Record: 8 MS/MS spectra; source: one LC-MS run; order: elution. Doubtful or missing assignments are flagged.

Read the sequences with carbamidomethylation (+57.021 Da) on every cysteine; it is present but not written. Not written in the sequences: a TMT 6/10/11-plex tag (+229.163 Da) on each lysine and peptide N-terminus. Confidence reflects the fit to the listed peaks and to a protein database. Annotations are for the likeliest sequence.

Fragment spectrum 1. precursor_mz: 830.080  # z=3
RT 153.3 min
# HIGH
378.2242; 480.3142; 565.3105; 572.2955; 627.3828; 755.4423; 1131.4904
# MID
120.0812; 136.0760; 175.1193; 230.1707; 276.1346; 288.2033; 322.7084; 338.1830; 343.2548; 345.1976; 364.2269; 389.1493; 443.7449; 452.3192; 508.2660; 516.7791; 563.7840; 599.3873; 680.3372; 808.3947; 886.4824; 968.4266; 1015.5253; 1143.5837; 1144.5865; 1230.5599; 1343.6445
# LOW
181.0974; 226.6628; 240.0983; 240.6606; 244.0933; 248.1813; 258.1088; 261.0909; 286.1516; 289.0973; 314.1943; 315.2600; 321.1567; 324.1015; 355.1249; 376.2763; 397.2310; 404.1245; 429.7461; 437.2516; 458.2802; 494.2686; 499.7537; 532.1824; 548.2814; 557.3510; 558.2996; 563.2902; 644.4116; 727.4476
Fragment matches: 175.1193 = y1 +R; 338.1830 = y2 +Y; 437.2516 = y3 +V; 565.3105 = y4 +Q; 680.3372 = y5 +D; 808.3947 = y6 +Q; 968.4266 = y7 +C; 1131.4904 = y8 +Y; 1230.5599 = y9 +V; 1343.6445 = y10 +I; 343.2548 = b1 +L; 480.3142 = b2 +H; 240.6606 = b2(2+); 627.3828 = b3 +F; 314.1943 = b3(2+); 755.4423 = b4 +Q; 378.2242 = b4(2+); 886.4824 = b5 +M; 443.7449 = b5(2+); 1015.5253 = b6 +E; 508.2660 = b6(2+); 1143.5837 = b7 +Q; 572.2955 = b7(2+); 321.1567 = y2-NH3; 548.2814 = y4-NH3; 499.7537 = b6-NH3(2+); 563.2902 = b7-H2O(2+); 563.7840 = b7-NH3(2+); 315.2600 = a1; 452.3192 = a2; 599.3873 = a3; 727.4476 = a4; 240.0983 = EQ-H2O internal; 244.0933 = QD internal; 258.1088 = EQ internal; 261.0909 = ME internal; 276.1346 = FQ internal; 289.0973 = CQ internal; 324.1015 = YC internal; 389.1493 = QME internal; 404.1245 = CQD internal; 532.1824 = CQDQ internal; 120.0812 = imm F; 136.0760 = imm Y; 230.1707 = intact tag; 1144.5865 = b7 M+1
Putative peptide: LHFQMEQIVYCQDQVYR at M+2
Probability correct: 99%
Share of listed intensity explained: 84%; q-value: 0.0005; Taxon: Homo sapiens

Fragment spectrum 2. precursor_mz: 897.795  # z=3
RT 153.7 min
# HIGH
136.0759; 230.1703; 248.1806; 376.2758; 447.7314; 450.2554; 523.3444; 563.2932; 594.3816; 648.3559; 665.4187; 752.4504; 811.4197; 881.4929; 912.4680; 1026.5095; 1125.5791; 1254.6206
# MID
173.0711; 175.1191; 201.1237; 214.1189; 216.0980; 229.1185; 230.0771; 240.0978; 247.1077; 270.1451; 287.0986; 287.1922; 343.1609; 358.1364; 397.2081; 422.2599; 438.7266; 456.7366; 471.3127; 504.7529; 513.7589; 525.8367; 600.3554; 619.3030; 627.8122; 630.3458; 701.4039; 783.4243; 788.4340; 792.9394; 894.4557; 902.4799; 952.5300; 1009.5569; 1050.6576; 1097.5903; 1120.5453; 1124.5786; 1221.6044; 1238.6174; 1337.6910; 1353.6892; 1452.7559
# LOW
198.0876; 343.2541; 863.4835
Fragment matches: 376.2758 = y1 +K; 523.3444 = y2 +F; 594.3816 = y3 +A; 665.4187 = y4 +A; 752.4504 = y5 +S; 881.4929 = y6 +E; 952.5300 = y7 +A; 1009.5569 = y8 +G; 1124.5786 = y9 +D; 1238.6174 = y10 +N; 1337.6910 = y11 +V; 287.1922 = b1 +G; 450.2554 = b2 +Y; 648.3559 = b4 +PT; 811.4197 = b5 +Y; 912.4680 = b6 +T; 1026.5095 = b7 +N; 1125.5791 = b8 +V; 1254.6206 = b9 +E; 1353.6892 = b10 +V; 1452.7559 = b11 +V; 863.4835 = y6-H2O; 1221.6044 = y10-NH3; 630.3458 = b4-H2O; 894.4557 = b6-H2O; 422.2599 = a2; 783.4243 = a5; 1097.5903 = a8; 198.0876 = TN-H2O internal; 201.1237 = VE-CO internal; 214.1189 = NV internal; 216.0980 = TN internal; 229.1185 = VE internal; 230.0771 = ND internal; 287.0986 = NDG internal; 343.1609 = NVE internal; 358.1364 = NDGA internal; 136.0759 = imm Y; 230.1703 = intact tag
Putative peptide: GYPTYTNVEVVNDGAESAAFK at M+1
Probability correct: 99%
Share of listed intensity explained: 76%; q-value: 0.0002; Taxon: Homo sapiens

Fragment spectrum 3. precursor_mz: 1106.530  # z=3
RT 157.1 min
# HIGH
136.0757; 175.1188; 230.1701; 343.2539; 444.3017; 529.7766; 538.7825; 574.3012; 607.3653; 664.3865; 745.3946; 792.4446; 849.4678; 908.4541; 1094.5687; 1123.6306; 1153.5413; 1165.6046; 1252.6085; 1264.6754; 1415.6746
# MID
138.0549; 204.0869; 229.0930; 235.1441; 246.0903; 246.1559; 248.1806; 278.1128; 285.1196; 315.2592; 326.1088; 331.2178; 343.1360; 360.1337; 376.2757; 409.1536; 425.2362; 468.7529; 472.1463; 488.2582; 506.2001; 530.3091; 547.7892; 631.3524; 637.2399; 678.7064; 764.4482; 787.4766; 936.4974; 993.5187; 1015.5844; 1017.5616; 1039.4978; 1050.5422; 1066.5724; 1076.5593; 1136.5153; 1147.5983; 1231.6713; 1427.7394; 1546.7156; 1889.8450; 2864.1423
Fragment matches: 175.1188 = y1 +R; 246.1559 = y2 +A; 530.3091 = y5 +GNI; 631.3524 = y6 +T; 745.3946 = y7 +N; 908.4541 = y8 +Y; 1039.4978 = y9 +M; 1153.5413 = y10 +N; 1252.6085 = y11 +V; 1415.6746 = y12 +Y; 1546.7156 = y13 +M; 343.2539 = b1 +I; 444.3017 = b2 +T; 607.3653 = b3 +Y; 664.3865 = b4 +G; 792.4446 = b5 +Q; 849.4678 = b6 +G; 936.4974 = b7 +S; 993.5187 = b8 +G; 1094.5687 = b9 +T; 1165.6046 = b10 +A; 1264.6754 = b11 +V; 1427.7394 = b12 +Y; 1136.5153 = y10-NH3; 1076.5593 = b9-H2O; 1147.5983 = b10-H2O; 315.2592 = a1; 764.4482 = a5; 1066.5724 = a9; 229.0930 = NN internal; 246.0903 = NM internal; 278.1128 = YN internal; 343.1360 = NNN internal; 360.1337 = NNM internal; 409.1536 = NMY internal; 506.2001 = YNNN internal; 136.0757 = imm Y; 230.1701 = intact tag
Putative peptide: ITYGQGSGTAVYNNNMYVNMYNTGNIAR at M+2
Probability correct: 90%
Share of listed intensity explained: 74%; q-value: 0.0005; Taxon: Homo sapiens

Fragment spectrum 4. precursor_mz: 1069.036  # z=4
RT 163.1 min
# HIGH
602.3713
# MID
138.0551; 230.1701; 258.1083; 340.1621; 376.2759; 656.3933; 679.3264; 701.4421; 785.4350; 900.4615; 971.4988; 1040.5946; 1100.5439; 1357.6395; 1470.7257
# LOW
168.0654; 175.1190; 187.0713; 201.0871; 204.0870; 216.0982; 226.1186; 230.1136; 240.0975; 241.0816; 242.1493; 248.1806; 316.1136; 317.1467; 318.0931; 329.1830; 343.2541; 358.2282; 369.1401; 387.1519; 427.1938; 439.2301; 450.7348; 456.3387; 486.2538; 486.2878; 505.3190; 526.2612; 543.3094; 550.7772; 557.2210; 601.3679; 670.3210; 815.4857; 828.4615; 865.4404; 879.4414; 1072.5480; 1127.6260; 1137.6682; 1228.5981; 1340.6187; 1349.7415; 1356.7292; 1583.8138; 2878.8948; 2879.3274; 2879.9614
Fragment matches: 376.2759 = y1 +K; 505.3190 = y2 +E; 602.3713 = y3 +P; 701.4421 = y4 +V; 815.4857 = y5 +N; 1040.5946 = y7 +PQ; 1127.6260 = y8 +S; 1356.7292 = y10 +TQ; 358.2282 = b1 +Q; 486.2878 = b2 +Q; 543.3094 = b3 +G; 656.3933 = b4 +L; 785.4350 = b5 +E; 900.4615 = b6 +D; 971.4988 = b7 +A; 1100.5439 = b8 +E; 1228.5981 = b9 +Q; 1357.6395 = b10 +E; 1470.7257 = b11 +L; 1583.8138 = b12 +L; 1340.6187 = b10-NH3; 1072.5480 = a8; 187.0713 = DA internal; 201.0871 = AE internal; 216.0982 = SQ internal; 226.1186 = PQ internal; 230.1136 = QT internal; 240.0975 = EQ-H2O internal; 242.1493 = QI internal; 258.1083 = EQ internal; 316.1136 = EDA internal; 317.1467 = SQT internal; 318.0931 = SDD internal; 329.1830 = SQI internal; 340.1621 = PQN internal; 369.1401 = EQE-H2O internal; 387.1519 = EQE internal; 427.1938 = SPQN internal; 439.2301 = PQNV internal; 230.1701 = intact tag
Putative peptide: QQGLEDAEQELLSDDASSVSQIQSQTQSPQNVPEK at M+1
Probability correct: 98%
Share of listed intensity explained: 77%; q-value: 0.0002; Taxon: Homo sapiens

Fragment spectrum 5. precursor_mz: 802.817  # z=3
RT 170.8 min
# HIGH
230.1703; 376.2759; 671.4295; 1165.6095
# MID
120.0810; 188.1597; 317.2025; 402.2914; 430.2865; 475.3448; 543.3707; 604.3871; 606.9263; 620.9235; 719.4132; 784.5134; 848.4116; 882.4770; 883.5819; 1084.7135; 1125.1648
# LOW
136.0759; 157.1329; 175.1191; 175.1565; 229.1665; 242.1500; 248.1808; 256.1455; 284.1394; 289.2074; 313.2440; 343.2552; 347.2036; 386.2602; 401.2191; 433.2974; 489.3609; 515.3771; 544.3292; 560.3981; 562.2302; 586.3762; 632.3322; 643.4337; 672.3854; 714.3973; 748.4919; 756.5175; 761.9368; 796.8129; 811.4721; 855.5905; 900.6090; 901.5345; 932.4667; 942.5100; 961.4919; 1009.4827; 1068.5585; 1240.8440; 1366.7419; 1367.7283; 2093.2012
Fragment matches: 376.2759 = y1 +K; 475.3448 = y2 +V; 604.3871 = y3 +E; 719.4132 = y4 +D; 882.4770 = y5 +Y; 1068.5585 = y6 +W; 1165.6095 = y7 +P; 761.9368 = y8(2+) +K; 811.4721 = y9(2+) +V; 317.2025 = b1 +S; 430.2865 = b2 +I; 543.3707 = b3 +L; 671.4295 = b4 +Q; 784.5134 = b5 +L; 883.5819 = b6 +V; 1240.8440 = b7 +K; 620.9235 = b7(2+); 901.5345 = b11(2+); 586.3762 = y3-H2O; 289.2074 = a1; 402.2914 = a2; 515.3771 = a3; 643.4337 = a4; 756.5175 = a5; 855.5905 = a6; 796.8129 = prec-NH3(3+); 242.1500 = LQ internal; 256.1455 = PW-CO internal; 284.1394 = PW internal; 562.2302 = PWYD internal; 136.0759 = imm Y; 230.1703 = intact tag
Putative peptide: SILQLVKPWYDEVK at M+1
Probability correct: 99%
Share of listed intensity explained: 73%; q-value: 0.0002; Taxon: Homo sapiens

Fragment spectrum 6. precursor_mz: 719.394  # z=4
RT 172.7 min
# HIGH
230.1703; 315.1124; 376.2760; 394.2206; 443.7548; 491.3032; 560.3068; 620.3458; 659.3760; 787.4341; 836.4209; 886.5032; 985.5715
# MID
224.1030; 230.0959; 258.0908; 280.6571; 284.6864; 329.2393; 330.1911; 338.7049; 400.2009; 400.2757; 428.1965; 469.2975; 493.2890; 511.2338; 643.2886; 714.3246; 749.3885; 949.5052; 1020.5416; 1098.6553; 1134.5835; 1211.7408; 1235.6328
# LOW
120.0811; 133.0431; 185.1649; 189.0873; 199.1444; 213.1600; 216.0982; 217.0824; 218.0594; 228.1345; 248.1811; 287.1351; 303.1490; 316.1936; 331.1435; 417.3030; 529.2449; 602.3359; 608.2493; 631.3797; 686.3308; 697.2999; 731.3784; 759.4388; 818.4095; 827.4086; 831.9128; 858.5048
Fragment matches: 376.2760 = y1 +K; 491.3032 = y2 +D; 620.3458 = y3 +E; 749.3885 = y4 +E; 836.4209 = y5 +S; 949.5052 = y6 +L; 1020.5416 = y7 +A; 1134.5835 = y8 +N; 1235.6328 = y9 +T; 831.9128 = y13(2+); 329.2393 = b1 +V; 400.2757 = b2 +A; 560.3068 = b3 +C; 659.3760 = b4 +V; 787.4341 = b5 +Q; 886.5032 = b6 +V; 985.5715 = b7 +V; 1098.6553 = b8 +I; 1211.7408 = b9 +I; 602.3359 = y3-H2O; 731.3784 = y4-H2O; 818.4095 = y5-H2O; 631.3797 = a4; 759.4388 = a5; 858.5048 = a6; 185.1649 = VI-CO internal; 189.0873 = SE-CO internal; 199.1444 = VV internal; 213.1600 = VI internal; 216.0982 = TN internal; 217.0824 = SE internal; 218.0594 = CG internal; 228.1345 = VQ internal; 230.0959 = PC-CO internal; 258.0908 = PC internal; 287.1351 = TNA internal; 315.1124 = PCG internal; 331.1435 = ACV internal; 428.1965 = IPCG internal; 529.2449 = PCGIT internal; 643.2886 = PCGITN internal; 133.0431 = imm C(cam); 230.1703 = intact tag
Putative peptide: VACVQVVIIPCGITNALSEEDK at M+1
Probability correct: 99%
Share of listed intensity explained: 75%; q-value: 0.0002; Taxon: Homo sapiens

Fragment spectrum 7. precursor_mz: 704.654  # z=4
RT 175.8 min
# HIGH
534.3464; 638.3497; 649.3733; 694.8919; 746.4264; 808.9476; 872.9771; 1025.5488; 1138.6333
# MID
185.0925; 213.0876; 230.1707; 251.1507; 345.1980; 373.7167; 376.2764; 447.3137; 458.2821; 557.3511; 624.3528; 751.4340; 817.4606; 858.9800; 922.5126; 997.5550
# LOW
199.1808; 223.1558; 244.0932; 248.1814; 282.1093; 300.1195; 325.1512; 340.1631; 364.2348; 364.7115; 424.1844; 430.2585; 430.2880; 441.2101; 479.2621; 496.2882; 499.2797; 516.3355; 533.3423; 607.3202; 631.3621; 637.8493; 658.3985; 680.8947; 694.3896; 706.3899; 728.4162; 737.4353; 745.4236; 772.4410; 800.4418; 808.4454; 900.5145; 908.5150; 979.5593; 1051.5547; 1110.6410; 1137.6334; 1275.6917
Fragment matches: 376.2764 = y1 +K; 447.3137 = y2 +A; 534.3464 = y3 +S; 649.3733 = y4 +D; 746.4264 = y5 +P; 373.7167 = y5(2+); 430.2585 = y6(2+) +I; 345.1980 = b1 +D; 458.2821 = b2 +I; 557.3511 = b3 +V; 658.3985 = b4 +T; 772.4410 = b5 +N; 1025.5488 = b8 +N[Ammonia-loss]GV; 1138.6333 = b9 +I; 1275.6917 = b10 +H; 638.3497 = b10(2+); 694.8919 = b11(2+) +L; 751.4340 = b12(2+) +I; 808.9476 = b13(2+) +D; 872.9771 = b14(2+) +Q; 922.5126 = b15(2+) +V; 516.3355 = y3-H2O; 631.3621 = y4-H2O; 728.4162 = y5-H2O; 364.7115 = y5-H2O(2+); 800.4418 = b13-NH3(2+); 430.2880 = a2; 997.5550 = a8; 1110.6410 = a9; 185.0925 = PD-CO internal; 213.0876 = PD internal; 223.1558 = IH-CO internal; 244.0932 = DQ internal; 251.1507 = IH internal; 282.1093 = PDS-H2O internal; 300.1195 = PDS internal; 364.2348 = IHL internal; 479.2621 = HLID internal; 230.1707 = intact tag
Putative peptide: DIVTNN[Ammonia-loss]GVIHLIDQVLIPDSAK
Probability correct: 65%
Not ruled out: another sequence or form [35%]

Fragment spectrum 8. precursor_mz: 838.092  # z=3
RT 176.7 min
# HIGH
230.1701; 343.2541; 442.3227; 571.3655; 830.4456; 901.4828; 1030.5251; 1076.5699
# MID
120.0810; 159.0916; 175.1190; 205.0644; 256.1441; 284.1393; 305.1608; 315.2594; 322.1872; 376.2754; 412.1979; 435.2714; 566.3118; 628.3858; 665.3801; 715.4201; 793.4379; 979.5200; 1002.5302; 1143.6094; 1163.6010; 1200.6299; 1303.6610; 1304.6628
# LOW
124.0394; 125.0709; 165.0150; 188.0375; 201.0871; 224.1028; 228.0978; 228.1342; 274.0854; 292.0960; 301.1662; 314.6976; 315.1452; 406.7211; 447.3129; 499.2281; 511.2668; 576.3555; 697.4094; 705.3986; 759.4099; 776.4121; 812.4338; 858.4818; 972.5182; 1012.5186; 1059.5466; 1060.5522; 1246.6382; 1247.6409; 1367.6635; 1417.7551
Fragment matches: 175.1190 = y1 +R; 322.1872 = y2 +F; 435.2714 = y3 +L; 566.3118 = y4 +M; 665.3801 = y5 +V; 793.4379 = y6 +Q; 979.5200 = y7 +W; 1076.5699 = y8 +P; 1163.6010 = y9 +S; 1367.6635 = y11 +GM[Oxidation]; 343.2541 = b1 +I; 442.3227 = b2 +V; 571.3655 = b3 +E; 628.3858 = b4 +G; 715.4201 = b5 +S; 830.4456 = b6 +D; 901.4828 = b7 +A; 1030.5251 = b8 +E; 1143.6094 = b9 +I; 1200.6299 = b10 +G; 305.1608 = y2-NH3; 776.4121 = y6-NH3; 1059.5466 = y8-NH3; 1246.6382 = y10-CH4SO; 1303.6610 = y11-CH4SO; 697.4094 = b5-H2O; 812.4338 = b6-H2O; 1012.5186 = b8-H2O; 315.2594 = a1; 1002.5302 = a8; 201.0871 = AE internal; 205.0644 = GM[Oxidation] internal; 228.1342 = QV internal; 256.1441 = PW-CO internal; 274.0854 = GM[Oxidation]S-H2O internal; 284.1393 = PW internal; 292.0960 = GM[Oxidation]S internal; 315.1452 = WQ internal; 412.1979 = PWQ internal; 499.2281 = SPWQ internal; 511.2668 = PWQV internal; 120.0810 = imm F; 159.0916 = imm W; 230.1701 = intact tag; 1060.5522 = y8-NH3 M+1; 1247.6409 = y10-CH4SO M+1; 1304.6628 = y11-CH4SO M+1
Putative peptide: IVEGSDAEIGM[Oxidation]SPWQVMLFR at M+2
Probability correct: 99%
Share of listed intensity explained: 90%; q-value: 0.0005; Taxon: Homo sapiens

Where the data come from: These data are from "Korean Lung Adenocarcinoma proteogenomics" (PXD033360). Species of origin: Homo sapiens. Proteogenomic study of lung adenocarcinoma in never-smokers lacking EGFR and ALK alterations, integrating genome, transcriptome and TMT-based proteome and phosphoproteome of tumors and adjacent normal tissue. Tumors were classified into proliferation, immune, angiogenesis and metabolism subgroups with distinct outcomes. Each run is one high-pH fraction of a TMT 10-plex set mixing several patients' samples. Recorded for this sample: material: lung tissue; clinical group: never-smoker lung adenocarcinoma without EGFR or ALK alteration; extract: tryptic peptides, high-pH reversed-phase fraction, global proteome; fraction: 7. The peptides come from proteins digested with trypsin. Acquisition details: instrument Q Exactive, fragmentation HCD.